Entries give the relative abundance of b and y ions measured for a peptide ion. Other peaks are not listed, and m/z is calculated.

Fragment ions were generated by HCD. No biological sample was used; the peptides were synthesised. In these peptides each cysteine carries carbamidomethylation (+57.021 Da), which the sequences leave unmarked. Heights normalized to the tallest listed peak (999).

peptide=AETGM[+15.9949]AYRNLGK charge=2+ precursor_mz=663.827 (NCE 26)
147.113[130] "y1"
201.087[230] "b2"
204.134[300] "y2"
302.135[60] "b3"
317.218[70] "y3"
359.156[20] "b4"
431.261[70] "y4"
484.753[20] "y8++"
505.722[60] "b9++"
506.192[70] "b5"
513.263[180] "y9++"
562.264[20] "b10++"
563.787[999] "y10++"
577.229[30] "b6"
587.362[100] "y5"
590.774[20] "b11++"
628.309[130] "y11++"
750.426[150] "y6"
821.463[210] "y7"
896.393[70] "b8"
968.498[70] "y8"
1010.436[70] "b9"
1025.520[140] "y9"
1123.520[280] "b10"
1126.567[160] "y10"
1180.542[180] "b11"

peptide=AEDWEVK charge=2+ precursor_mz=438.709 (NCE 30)
147.113[215] "y1"
201.087[451] "b2"
246.181[473] "y2"
375.224[140] "y3"
561.303[322] "y4"
631.236[11] "b5"
676.330[999] "y5"
805.373[290] "y6"

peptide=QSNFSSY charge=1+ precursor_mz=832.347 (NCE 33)
182.081[214] "y1"
216.098[999] "b2"
269.113[250] "y2"
330.141[874] "b3"
356.145[107] "y3"
477.209[321] "b4"
564.241[89] "b5"
617.257[54] "y5"
651.273[107] "b6"

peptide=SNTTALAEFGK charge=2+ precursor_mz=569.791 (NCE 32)
147.113[90] "y1"
202.082[849] "b2"
204.134[300] "y2"
303.130[250] "b3"
332.687[10] "y6++"
351.203[639] "y3"
404.178[20] "b4"
418.729[20] "y8++"
475.215[30] "b5"
480.245[280] "y4"
551.282[719] "y5"
588.299[30] "b6"
664.366[769] "y6"
735.404[999] "y7"
836.451[739] "y8"
937.499[500] "y9"